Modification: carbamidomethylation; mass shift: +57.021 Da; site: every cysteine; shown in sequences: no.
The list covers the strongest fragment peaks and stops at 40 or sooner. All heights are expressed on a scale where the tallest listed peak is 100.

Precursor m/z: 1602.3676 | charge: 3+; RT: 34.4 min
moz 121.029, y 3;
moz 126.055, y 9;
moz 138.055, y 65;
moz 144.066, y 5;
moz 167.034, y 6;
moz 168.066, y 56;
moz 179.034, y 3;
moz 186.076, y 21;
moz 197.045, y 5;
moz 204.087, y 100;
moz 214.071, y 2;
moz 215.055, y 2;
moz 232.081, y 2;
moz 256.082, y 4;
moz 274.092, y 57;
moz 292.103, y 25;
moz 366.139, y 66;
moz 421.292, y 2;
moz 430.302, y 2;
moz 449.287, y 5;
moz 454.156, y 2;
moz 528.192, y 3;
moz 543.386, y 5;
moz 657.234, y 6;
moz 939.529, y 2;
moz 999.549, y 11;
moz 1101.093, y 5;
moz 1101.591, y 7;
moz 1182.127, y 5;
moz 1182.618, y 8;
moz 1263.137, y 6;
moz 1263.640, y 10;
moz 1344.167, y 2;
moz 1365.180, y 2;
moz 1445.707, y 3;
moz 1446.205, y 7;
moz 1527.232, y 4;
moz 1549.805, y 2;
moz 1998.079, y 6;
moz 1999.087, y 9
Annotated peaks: y4+ 430.302 | y5+ +I 543.386 | b4+ 449.287 | a4+ 421.292 | HexNAc fragment oxonium 138.055 | HexNAc fragment oxonium 144.066 | HexNAc-2H2O oxonium 168.066 | HexNAc-H2O oxonium 186.076 | HexNAc oxonium 204.087 | HexHexNAc oxonium 366.139 | Hex2HexNAc oxonium 528.192 | Y1++ 999.549 | Y2++ 1101.093 | Y3++ 1182.127 | Y4++ 1263.137 | Y5++ 1344.167 | Y1+ 1998.079 | Y2++ 13C 1101.591 | Y4++ 13C 1263.640 | Y1+ 13C 1999.087
Possible identities:
  VVLHPNYSQVDIGLIK plus an N-glycan near 3010 Da; its composition is open (very likely)
Observed mass: 4804.081 Da

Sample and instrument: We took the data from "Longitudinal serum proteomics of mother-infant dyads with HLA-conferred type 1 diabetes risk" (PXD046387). This sample is of Homo sapiens origin. Serum proteomes were profiled longitudinally in mother-infant dyads with HLA-conferred type 1 diabetes susceptibility, where infants were weaned to extensively hydrolyzed or regular infant formula. Maternal samples were taken in pregnancy, at delivery and postpartum, and infant samples from cord blood onward, to study feeding effects, dyad correlations and perinatal and age-related changes. Sample conditions: material: serum; clinical group: HLA-conferred type 1 diabetes risk; time: time of delivery. The sample was digested using trypsin. Note that the data were acquired on Q Exactive HF with HCD fragmentation.